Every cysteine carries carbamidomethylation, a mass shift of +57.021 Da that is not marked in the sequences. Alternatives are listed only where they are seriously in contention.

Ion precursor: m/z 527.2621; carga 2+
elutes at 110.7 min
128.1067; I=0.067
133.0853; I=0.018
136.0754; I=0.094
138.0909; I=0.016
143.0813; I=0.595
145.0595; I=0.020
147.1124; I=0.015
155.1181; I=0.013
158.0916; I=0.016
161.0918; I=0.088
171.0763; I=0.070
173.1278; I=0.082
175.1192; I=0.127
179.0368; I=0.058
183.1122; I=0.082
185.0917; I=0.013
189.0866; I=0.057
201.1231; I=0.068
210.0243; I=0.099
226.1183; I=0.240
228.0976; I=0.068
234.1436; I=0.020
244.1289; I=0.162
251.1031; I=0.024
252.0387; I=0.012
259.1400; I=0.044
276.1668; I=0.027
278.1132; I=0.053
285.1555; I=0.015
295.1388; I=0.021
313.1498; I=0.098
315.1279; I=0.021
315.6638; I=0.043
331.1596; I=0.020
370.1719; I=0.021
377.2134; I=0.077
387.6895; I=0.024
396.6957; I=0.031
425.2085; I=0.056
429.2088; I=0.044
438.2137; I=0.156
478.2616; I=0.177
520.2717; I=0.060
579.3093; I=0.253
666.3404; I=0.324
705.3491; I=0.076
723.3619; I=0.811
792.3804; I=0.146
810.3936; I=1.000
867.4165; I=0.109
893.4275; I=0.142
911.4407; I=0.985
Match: [Carbamyl]-VTSGSTTTTR - 85%
Modified residues: carbamylation on the N-terminus
Mass error: -0.2 ppm
Matched intensity: 81%
Bonds covered: 9 of 9
Order not fixed by the main ion series: none
Assignments: {"810.3936": "y8", "911.4407": "y9", "723.3619": "y7", "143.0813": "b1", "666.3404": "y6", "579.3093": "y5", "226.1183": "b2-H2O", "478.2616": "y4", "244.1289": "b2", "792.3804": "y8-H2O", "893.4275": "y9-H2O", "175.1192": "y1", "313.1498": "b3-H2O", "161.0918": "internal-TS-CO", "377.2134": "y3", "705.3491": "y7-H2O", "171.0763": "internal-TS-H2O", "189.0866": "internal-TS", "259.1400": "y2-NH3", "396.6957": "y8-H2O²⁺", "276.1668": "y2", "370.1719": "b4-H2O", "331.1596": "b3", "145.0595": "internal-SG", "158.0916": "y1-NH3"}

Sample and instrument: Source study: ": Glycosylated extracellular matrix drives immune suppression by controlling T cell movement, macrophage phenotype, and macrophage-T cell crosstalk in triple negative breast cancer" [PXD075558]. This sample is of Homo sapiens origin. Digestion: trypsin. Mass spectrometer used: Q Exactive.